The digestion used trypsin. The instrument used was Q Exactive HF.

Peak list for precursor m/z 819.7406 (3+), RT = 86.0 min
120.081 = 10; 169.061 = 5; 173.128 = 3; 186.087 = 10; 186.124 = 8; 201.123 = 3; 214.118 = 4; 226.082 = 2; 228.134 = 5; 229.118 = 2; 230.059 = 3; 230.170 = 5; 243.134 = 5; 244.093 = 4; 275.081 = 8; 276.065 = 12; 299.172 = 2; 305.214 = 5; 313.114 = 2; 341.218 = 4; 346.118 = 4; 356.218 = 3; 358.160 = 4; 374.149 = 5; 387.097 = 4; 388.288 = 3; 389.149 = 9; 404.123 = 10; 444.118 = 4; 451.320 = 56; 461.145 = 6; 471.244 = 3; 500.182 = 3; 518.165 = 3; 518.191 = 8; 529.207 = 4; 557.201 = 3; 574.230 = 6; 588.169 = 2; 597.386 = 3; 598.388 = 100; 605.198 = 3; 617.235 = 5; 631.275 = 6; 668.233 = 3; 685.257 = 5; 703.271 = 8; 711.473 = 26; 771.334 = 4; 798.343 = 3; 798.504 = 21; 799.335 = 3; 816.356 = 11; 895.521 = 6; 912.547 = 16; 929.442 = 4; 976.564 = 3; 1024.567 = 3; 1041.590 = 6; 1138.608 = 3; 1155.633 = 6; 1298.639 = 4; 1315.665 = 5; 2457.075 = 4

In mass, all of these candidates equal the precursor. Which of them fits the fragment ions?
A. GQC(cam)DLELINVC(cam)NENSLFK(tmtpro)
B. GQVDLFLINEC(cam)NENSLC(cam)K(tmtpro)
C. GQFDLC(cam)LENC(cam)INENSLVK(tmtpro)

Choose A, GQC(cam)DLELINVC(cam)NENSLFK(tmtpro). The b and y ion matches total 15 for A, 2 for B and 2 for C.

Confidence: 0.99
Assignments:
F immonium	120.08
b2-NH3	169.06
int SL-CO	173.13
b2	186.09
int NV-CO	186.12
int SL	201.12
int NV	214.12
int NE-H2O	226.08
int IN	228.13
int DL	229.12
int LE	243.13
int NE	244.09
int C(cam)N	275.08
int C(cam)D	276.07
whole tag	305.21
int LIN	341.22
b3	346.12
int LEL	356.22
int DLE	358.16
int NVC(cam)	374.15
int C(cam)DL	389.15
int QC(cam)D	404.12
b4-NH3	444.12
y1	451.32
b4	461.15
int DLEL	471.24
int C(cam)NEN	518.17
int C(cam)DLE	518.19
b5-NH3	557.20
b5	574.23
y2	598.39
b6-H2O	685.26
b6	703.27
y3	711.47
b7-H2O	798.34
y4	798.50
b7-NH3	799.34
b7	816.36
y5-NH3	895.52
y5	912.55
b8	929.44
y6-NH3	1024.57
y6	1041.59
y7-NH3	1138.61
y7	1155.63
y8-NH3	1298.64
y8	1315.67